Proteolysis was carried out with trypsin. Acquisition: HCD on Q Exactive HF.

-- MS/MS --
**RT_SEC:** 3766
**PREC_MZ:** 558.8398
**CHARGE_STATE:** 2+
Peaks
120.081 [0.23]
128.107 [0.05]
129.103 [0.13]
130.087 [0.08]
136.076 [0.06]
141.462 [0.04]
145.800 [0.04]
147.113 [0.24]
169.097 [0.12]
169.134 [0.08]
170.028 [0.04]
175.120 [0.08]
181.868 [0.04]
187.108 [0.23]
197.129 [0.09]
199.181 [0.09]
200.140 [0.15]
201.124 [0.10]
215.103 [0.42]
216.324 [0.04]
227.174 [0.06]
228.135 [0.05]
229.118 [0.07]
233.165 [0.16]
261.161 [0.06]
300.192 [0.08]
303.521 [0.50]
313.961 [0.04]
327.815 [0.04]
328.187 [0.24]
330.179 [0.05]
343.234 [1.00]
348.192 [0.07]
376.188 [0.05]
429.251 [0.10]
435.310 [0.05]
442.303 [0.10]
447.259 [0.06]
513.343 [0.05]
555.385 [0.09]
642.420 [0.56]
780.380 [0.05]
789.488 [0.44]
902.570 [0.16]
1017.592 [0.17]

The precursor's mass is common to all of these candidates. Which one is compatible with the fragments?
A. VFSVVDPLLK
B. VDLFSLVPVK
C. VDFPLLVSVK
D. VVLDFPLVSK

Best fit: B

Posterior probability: 0.99
Peak identities: 343.234 -> y3 | 642.420 -> y6 | 789.488 -> y7 | 215.103 -> b2 | 328.187 -> b3 | 147.113 -> y1 | 120.081 -> immonium F | 187.108 -> a2 | 1017.592 -> y9 | 902.570 -> y8 | 233.165 -> int. LF-28 | 129.103 -> y1-18 | 442.303 -> y4 | 201.124 -> int. SL | 555.385 -> y5 | 197.129 -> int. VP | 169.134 -> int. VP-28 | 300.192 -> a3 | 130.087 -> y1-17 | 348.192 -> int. LFS | 229.118 -> int. DL | 261.161 -> int. LF | 447.259 -> int. FSLV | 330.179 -> int. LFS-18 | 376.188 -> int. DLF